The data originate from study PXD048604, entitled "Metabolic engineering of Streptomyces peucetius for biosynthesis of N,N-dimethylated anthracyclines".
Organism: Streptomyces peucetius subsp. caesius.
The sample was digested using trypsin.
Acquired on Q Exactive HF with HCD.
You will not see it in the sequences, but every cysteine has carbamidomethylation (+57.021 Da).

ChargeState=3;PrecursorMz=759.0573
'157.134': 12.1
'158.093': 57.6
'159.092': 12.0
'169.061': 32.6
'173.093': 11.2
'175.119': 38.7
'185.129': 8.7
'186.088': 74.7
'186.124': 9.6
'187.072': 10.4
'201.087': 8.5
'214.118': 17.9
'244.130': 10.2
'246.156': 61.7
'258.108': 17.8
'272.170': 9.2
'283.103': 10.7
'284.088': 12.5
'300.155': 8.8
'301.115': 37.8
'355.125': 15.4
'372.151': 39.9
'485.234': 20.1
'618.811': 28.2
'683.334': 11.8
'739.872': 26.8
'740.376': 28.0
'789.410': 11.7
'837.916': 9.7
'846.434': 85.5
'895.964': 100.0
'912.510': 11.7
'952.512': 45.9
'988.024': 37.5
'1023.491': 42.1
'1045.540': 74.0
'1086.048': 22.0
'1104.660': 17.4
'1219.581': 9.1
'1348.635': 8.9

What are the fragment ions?
175.119: y1 +R, 246.156: y2 +A, 1023.491: y9, 618.811: y11++ +GR, 683.334: y12++ +E, 739.872: y13++ +L, 789.410: y14++ +V, 846.434: y15++ +N, 895.964: y16++ +V, 952.512: y17++ +L, 988.024: y18++ +A, 1045.540: y19++ +D, 186.088: b2 +NA, 301.115: b3 +D, 372.151: b4 +A, 485.234: b5 +L, 1219.581: y11-NH3, 1348.635: y12-NH3, 837.916: y15-NH3++, 169.061: b2-NH3, 283.103: b3-H2O, 284.088: b3-NH3, 355.125: b4-NH3, 158.093: a2, 157.134: AL-CO internal, 173.093: EA-CO internal, 185.129: AL internal, 186.124: VN-CO internal, 187.072: AD internal, 201.087: EA internal, 214.118: VN internal, 258.108: ADA internal, 300.155: DAL internal, 740.376: y13++ M+1

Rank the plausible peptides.
NADALVNVLEGRPMYVTGEAR, 99%

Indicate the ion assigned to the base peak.
mz=895.964; ion=y16++; description=the last 16 residues (VNVLEGRPMYVTGEAR), charge 2+

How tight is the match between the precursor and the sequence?
We calculate m/z 759.0548, so the error is +3.3 ppm.

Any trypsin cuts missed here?
None.